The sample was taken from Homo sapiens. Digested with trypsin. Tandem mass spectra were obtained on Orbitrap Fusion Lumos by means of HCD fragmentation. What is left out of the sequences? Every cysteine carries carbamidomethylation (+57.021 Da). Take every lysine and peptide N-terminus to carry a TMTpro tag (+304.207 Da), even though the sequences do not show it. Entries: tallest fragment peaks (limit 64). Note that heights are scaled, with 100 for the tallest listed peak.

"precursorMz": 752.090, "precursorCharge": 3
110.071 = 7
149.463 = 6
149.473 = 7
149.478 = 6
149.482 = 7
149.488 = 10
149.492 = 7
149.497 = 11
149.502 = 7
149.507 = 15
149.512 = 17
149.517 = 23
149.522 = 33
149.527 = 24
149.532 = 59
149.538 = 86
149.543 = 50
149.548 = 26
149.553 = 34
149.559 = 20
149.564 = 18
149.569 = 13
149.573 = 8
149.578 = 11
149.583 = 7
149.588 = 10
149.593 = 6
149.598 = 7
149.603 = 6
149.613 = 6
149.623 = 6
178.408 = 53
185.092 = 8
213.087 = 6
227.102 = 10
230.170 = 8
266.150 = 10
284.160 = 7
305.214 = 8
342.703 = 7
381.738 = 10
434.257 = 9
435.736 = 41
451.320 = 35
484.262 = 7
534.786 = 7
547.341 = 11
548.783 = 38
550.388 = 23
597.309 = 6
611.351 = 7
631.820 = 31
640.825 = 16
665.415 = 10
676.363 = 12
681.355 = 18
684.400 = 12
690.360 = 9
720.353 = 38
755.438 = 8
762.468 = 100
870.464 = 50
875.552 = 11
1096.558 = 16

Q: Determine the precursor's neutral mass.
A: 2253.248 Da [(m/z − 1.00728) × 3].

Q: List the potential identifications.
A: {"ELHADPEPSVIPDVK": "very high"}

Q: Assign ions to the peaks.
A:
110.07,immonium H
266.15,internal-PSV-H2O
284.16,internal-PSV
305.21,intact tag
342.70,b3++
381.74,y4++
434.26,b1
435.74,b5++
451.32,y1
484.26,b6++
547.34,b2
548.78,b7++
550.39,y2
597.31,b8++
631.82,b9-H2O++
640.83,b9++
665.42,y3
681.36,b10-H2O++
684.40,b3
690.36,b10++
755.44,b4
762.47,y4
870.46,b5
875.55,y5
1096.56,b7

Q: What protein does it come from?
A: Protein PRR14L (PRR14L, Q5THK1), residues 35 to 49.